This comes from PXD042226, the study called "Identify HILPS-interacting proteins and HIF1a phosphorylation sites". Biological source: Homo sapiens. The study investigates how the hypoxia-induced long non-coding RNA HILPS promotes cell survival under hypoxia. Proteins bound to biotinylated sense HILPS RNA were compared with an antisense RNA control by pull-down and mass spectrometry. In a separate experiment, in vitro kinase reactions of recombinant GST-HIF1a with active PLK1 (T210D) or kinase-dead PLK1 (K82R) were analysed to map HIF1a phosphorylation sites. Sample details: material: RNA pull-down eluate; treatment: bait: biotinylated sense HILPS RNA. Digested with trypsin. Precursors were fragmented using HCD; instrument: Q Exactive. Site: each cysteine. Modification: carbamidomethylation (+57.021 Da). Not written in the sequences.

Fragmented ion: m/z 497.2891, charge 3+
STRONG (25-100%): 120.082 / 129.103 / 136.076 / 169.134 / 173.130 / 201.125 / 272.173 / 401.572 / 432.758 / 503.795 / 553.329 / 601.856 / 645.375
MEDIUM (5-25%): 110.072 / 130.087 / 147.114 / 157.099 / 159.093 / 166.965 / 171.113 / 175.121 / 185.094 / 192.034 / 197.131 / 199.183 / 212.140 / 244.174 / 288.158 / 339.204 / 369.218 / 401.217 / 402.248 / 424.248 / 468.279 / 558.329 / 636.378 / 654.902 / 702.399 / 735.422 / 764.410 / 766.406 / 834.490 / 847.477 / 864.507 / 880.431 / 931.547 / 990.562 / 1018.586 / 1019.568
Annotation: 175.121 [y1], 272.173 [y2], 401.217 [y3], 864.507 [y7], 432.758 [y7^2], 468.279 [y8^2], 503.795 [y9^2], 553.329 [y10^2], 601.856 [y11^2], 401.572 [y11^3], 645.375 [y12^2], 201.125 [b2], 288.158 [b3], 847.477 [y7-NH3], 424.248 [y7-NH3^2], 636.378 [y12-H2O^2], 173.130 [a2], 157.099 [int(SP-CO)], 169.134 [int(PV-CO)], 171.113 [int(VA)], 185.094 [int(SP)], 197.131 [int(PV)], 339.204 [int(PVAA)]
Assignment: SLSPVAAPPLREPR
How sure: 0.99
Mods: none; Molecular formula: C66H112N20O19; Calculated mass: 1488.8413 Da; Error: +2.8 ppm; Share of listed intensity explained: 69%; Bond coverage: 9 of 13; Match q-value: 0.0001; Protein's organism: Homo sapiens; Observed mass: 1488.845 Da; Residues whose order the peaks leave open: S1-L2, P8-R11